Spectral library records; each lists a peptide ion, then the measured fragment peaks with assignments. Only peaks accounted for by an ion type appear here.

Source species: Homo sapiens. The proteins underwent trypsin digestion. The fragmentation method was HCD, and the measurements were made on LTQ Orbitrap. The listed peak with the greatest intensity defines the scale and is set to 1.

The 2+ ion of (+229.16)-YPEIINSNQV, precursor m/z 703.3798
peak(174.087, 0.02) NS-28 internal
peak(184.071, 0.07) NS-18 internal
peak(202.082, 0.15) NS internal
peak(227.102, 0.02) PE internal
peak(228.134, 0.24) y2-18
peak(229.119, 0.12) y2-17
peak(230.171, 0.14) cleaved tag
peak(243.109, 0.03) NQ internal
peak(246.145, 0.06) y2
peak(316.126, 0.03) NSN internal
peak(340.186, 0.06) PEI internal
peak(365.239, 0.06) a1
peak(393.234, 0.36) b1
peak(591.333, 0.06) a3
peak(619.329, 0.59) b3
peak(714.402, 0.03) b4-18
peak(732.413, 1.00) b4
peak(817.504, 0.08) a5
peak(827.486, 0.02) b5-18
peak(845.496, 0.41) b5
peak(931.548, 0.03) a6
peak(959.539, 0.24) b6
peak(1028.565, 0.03) b7-18
peak(1046.573, 0.06) b7
peak(1160.609, 0.06) b8
Chance of being right: 99%

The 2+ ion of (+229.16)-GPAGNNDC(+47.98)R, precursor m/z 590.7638
peak(112.087, 0.03) R-17 immonium
peak(158.092, 0.04) y1-17
peak(175.119, 1.00) y1
peak(230.170, 0.14) cleaved tag
peak(259.196, 0.03) a1
peak(287.192, 0.19) b1
peak(326.113, 0.21) y2
peak(384.244, 0.03) b2
peak(423.128, 0.02) y3-18
peak(427.286, 0.14) a3
peak(441.139, 0.08) y3
peak(455.281, 0.21) b3
peak(512.303, 0.10) b4
peak(538.156, 0.05) y4-17
peak(555.182, 0.04) y4
peak(582.251, 0.06) parent-17(2+)
peak(598.349, 0.05) a5
peak(626.346, 0.16) b5
peak(652.199, 0.02) y5-17
peak(709.218, 0.05) y6-17
peak(712.395, 0.03) a6
peak(726.244, 0.03) y6
peak(740.388, 0.10) b6
peak(838.390, 0.07) b7-17
peak(855.415, 0.28) b7
peak(877.315, 0.02) y8-17
peak(894.338, 0.02) y8
Chance of being right: 90%